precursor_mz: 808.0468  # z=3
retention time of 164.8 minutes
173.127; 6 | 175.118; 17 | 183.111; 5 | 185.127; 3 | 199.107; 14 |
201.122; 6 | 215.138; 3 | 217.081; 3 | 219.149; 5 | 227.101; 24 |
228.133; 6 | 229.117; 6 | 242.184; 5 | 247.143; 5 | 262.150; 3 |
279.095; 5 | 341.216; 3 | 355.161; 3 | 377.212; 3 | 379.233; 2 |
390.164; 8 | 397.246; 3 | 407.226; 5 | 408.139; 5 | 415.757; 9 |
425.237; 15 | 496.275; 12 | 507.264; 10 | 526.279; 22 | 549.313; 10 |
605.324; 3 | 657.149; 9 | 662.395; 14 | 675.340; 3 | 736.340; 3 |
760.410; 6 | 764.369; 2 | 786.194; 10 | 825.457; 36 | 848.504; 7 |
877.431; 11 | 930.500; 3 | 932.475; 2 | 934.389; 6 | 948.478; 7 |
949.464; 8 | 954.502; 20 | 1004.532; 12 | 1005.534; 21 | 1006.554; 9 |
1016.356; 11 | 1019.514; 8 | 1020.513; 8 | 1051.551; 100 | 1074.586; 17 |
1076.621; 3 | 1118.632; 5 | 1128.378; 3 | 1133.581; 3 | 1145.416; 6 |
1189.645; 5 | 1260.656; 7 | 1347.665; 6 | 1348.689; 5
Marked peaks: y1 at 175.12; y4 at 549.31; y5 at 662.40; y6 at 825.46; y7 at 954.50; y8 at 1051.55; y8^2 at 526.28; b2 at 247.14; b4 at 507.26; b6 at 736.34; b8 at 1016.36; b9 at 1145.42; b9-17 at 1128.38; a2 at 219.15; PE-28 internal at 199.11; PE internal at 227.10; LN internal at 228.13; PEY internal at 390.16
Call: VFIM[Oxidation]DNC[Trioxidation]EELIPEYLNFIR - 0.85; else something else - 0.15
Matched intensity: 52%
Backbone bonds with an ion: 11 of 18
Species: Mus musculus
Measured neutral mass: 2421.119 Da

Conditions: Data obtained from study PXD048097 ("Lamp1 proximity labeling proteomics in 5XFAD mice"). The analysed material came from Mus musculus. Experimental condition: treatment: proximity labeling with Lamp1 bait. The protease here was trypsin. MS2 spectra: HCD, acquired on Q Exactive.